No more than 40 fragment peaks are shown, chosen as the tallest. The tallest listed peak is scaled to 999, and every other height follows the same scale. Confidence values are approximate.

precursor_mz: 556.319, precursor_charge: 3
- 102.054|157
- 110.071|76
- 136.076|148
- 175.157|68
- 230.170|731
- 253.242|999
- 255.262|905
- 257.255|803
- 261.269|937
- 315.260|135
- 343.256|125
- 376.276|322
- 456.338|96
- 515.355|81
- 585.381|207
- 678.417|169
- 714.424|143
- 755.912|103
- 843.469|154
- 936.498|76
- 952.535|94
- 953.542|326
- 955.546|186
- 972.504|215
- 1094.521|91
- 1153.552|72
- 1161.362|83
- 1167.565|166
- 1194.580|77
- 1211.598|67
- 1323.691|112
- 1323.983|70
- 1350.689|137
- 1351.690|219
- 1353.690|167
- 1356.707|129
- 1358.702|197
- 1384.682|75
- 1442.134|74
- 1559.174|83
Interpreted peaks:
376.28 → y1
953.54 → y5
1211.60 → y7
343.26 → b1
456.34 → b2
585.38 → b3
714.42 → b4
843.47 → b5
972.50 → b6
515.36 → y2-NH3
678.42 → y3-NH3
936.50 → y5-NH3
1194.58 → y7-NH3
315.26 → a1
102.05 → imm(E)
136.08 → imm(Y)
230.17 → tag ion
Peptide call: [TMT6plex]-ILEEEEYRK[TMT6plex]
Confidence: near certain
Modified residues: a TMT 6/10/11-plex tag on the N-terminus and a TMT 6/10/11-plex tag on K9; Formula: C69[13C]8H125N15[15N]2O23; Monoisotopic mass: 1665.9343 Da; Bonds covered: 7 of 8; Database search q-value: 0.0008; Measured neutral mass: 1665.935 Da; Residues the ladder does not order: Y7-R8

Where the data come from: Organism of origin: Mytilus galloprovincialis. Cleaved with trypsin. The experiment used LTQ Orbitrap Elite as its mass spectrometer.